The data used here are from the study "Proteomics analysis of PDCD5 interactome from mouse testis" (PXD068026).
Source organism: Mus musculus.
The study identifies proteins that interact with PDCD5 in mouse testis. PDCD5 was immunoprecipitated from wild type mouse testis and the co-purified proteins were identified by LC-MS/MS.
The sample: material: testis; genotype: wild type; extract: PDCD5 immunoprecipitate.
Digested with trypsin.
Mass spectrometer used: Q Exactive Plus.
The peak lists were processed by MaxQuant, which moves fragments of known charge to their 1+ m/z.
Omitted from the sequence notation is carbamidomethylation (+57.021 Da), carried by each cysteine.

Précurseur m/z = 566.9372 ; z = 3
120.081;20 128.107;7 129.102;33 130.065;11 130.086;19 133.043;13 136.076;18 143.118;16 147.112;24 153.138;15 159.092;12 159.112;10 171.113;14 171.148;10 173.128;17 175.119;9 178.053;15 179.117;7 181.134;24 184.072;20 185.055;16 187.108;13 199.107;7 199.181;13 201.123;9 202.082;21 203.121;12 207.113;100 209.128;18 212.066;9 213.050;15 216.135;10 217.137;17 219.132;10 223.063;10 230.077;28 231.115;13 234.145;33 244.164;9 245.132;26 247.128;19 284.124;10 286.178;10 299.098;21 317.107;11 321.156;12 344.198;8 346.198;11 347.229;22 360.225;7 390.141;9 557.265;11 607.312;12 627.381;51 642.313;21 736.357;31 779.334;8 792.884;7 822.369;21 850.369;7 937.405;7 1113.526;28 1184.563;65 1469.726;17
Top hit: none found